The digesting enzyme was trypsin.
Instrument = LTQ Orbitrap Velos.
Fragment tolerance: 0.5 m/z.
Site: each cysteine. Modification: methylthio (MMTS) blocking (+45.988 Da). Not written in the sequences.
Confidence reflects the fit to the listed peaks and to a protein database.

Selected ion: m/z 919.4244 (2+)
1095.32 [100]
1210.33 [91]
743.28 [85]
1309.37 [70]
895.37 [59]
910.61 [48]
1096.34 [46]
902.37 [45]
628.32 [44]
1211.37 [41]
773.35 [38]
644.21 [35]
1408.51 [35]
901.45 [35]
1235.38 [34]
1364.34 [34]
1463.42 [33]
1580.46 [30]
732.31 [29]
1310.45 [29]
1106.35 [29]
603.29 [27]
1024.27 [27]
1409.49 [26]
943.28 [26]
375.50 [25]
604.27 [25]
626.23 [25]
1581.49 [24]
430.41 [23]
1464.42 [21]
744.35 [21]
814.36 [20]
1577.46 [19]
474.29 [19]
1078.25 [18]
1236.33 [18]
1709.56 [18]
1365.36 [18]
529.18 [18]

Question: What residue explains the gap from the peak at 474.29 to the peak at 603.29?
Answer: It works out to 129.00, which fits glutamate (E) (residue mass 129.04).

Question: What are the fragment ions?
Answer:
m/z 474.29: y4
m/z 603.29: y5 +E
m/z 732.31: y6 +E
m/z 895.37: y7 +Y
m/z 1024.27: y8 +E
m/z 1095.32: y9 +A
m/z 1210.33: y10 +D
m/z 1309.37: y11 +V
m/z 1408.51: y12 +V
m/z 1580.46: y14 +GD
m/z 1709.56: y15 +E
m/z 529.18: b5
m/z 628.32: b6 +V
m/z 743.28: b7 +D
m/z 814.36: b8 +A
m/z 943.28: b9 +E
m/z 1106.35: b10 +Y
m/z 1235.38: b11 +E
m/z 1364.34: b12 +E
m/z 1463.42: b13 +V
m/z 1577.46: b14 +N
m/z 1078.25: y9-NH3 or a10
m/z 910.61: precursor-H2O^2+
m/z 744.35: b7 iso1
m/z 1096.34: y9 iso1
m/z 1211.37: y10 iso1
m/z 1236.33: b11 iso1
m/z 1310.45: y11 iso1
m/z 1365.36: b12 iso1
m/z 1409.49: y12 iso1
m/z 1464.42: b13 iso1
m/z 1581.49: y14 iso1

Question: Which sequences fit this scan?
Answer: KEGDVVDAEYEEVNNK
Est. probability: 99%